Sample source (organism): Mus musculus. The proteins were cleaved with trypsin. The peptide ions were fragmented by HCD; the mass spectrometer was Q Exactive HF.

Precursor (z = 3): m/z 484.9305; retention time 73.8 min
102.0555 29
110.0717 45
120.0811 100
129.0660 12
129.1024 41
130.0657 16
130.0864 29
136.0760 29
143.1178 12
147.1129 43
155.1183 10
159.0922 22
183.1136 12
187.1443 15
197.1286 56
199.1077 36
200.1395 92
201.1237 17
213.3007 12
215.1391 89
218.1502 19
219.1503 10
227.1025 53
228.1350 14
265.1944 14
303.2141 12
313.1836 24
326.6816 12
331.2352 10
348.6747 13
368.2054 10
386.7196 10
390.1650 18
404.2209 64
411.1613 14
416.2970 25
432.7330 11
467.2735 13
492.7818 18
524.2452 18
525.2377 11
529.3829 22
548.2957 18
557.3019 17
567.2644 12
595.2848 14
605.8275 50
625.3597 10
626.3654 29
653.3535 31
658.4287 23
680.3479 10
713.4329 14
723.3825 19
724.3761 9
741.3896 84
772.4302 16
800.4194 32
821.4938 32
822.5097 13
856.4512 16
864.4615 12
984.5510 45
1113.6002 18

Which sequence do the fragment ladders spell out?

With a charge of 3+, the precursor at m/z 484.9305 amounts to 1451.770 Da as a neutral molecule.

With water plus a proton (19.018) as the starting point, the y ladder from the C-terminus reads:
y1 147.1129: +128.0951 = K
y2 303.2141: +156.1012 = R
y3 416.2970: +113.0829 = L/I
y4 529.3829: +113.0859 = L/I
y5 658.4287: +129.0458 = E
y6 821.4938: +163.0651 = Y
y7 984.5510: +163.0572 = Y
y8 1113.6002: +129.0492 = E
How far from the last y ion to MH+? 339.18 = residues not identified by this step

The steps fix <gap 339.18>EYYELLRK, where a mass stands for residues that they leave open. L = Leu or Ile.

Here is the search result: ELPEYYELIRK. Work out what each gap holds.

339.18 Da is ELP, whose residues add up to 339.179.
Peptide mass: 1451.766 Da (calculated).

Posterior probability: 0.99
Interpreted peaks:
y1 147.1129
y2 303.2141
y3 416.2970
y4 529.3829
y4^2+ 265.1944
y5 658.4287
y6 821.4938
y7 984.5510
y7^2+ 492.7818
y8 1113.6002
y8^2+ 557.3019
y9^2+ 605.8275
y9^3+ 404.2209
y1-H2O 129.1024
y1-NH3 130.0864
y3-NH3^2+ 200.1395
y8-H2O^2+ 548.2957
a1 102.0555
a2 215.1391
internal PEY 390.1650
Imm-Y 136.0760